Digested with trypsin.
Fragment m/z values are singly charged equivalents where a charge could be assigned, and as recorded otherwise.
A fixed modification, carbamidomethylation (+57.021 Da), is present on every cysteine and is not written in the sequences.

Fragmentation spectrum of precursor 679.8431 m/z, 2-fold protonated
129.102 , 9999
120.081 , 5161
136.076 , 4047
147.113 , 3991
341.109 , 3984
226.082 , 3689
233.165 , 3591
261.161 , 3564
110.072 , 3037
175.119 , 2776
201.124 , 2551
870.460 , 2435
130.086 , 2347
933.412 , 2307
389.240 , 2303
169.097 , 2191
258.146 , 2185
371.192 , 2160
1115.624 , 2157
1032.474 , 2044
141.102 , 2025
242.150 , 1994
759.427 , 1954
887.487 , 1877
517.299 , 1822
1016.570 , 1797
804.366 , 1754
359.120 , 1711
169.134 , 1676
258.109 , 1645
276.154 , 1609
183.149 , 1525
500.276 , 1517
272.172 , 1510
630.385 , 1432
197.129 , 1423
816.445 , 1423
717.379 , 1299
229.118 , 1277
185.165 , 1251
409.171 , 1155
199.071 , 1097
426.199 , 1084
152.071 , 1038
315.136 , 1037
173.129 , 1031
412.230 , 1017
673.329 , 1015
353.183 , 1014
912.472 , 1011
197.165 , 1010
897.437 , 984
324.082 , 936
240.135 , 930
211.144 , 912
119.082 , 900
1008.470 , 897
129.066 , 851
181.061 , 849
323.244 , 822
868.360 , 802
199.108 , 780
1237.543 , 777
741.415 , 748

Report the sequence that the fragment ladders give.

The precursor, m/z 679.8431 with charge state 2+, has neutral mass 1357.672 Da.

y series, reading in from the C-terminus, initial value water plus a proton (19.018):
y1 147.113: +128.095 = K
y2 276.154: +129.041 = E
y3 389.240: +113.086 = L/I
y4 517.299: +128.059 = Q
y5 630.385: +113.086 = L/I
y6 759.427: +129.042 = E
y7 887.487: +128.060 = Q
Mass difference, last y ion to MH+: 471.19 = an open gap

The steps fix (471.19 Da)QELQLEK, where a mass stands for residues that they leave open. Leu and Ile weigh the same, so both are written L.

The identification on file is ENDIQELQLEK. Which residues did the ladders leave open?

471.19 = ENDI (calculated 471.197)
The peptide's calculated mass is 1357.673 Da.

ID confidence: very strong
What each peak is: y1-H2O 129.102; y1-NH3 130.086; y1 147.113; b2-H2O 226.082; y2-H2O 258.146; y2 276.154; b3-H2O 341.109; internal IQE-H2O 353.183; b3 359.120; internal IQE 371.192; y3 389.240; y4-NH3 500.276; y4 517.299; y5 630.385; y6-H2O 741.415; y6 759.427; y7-NH3 870.460; y7 887.487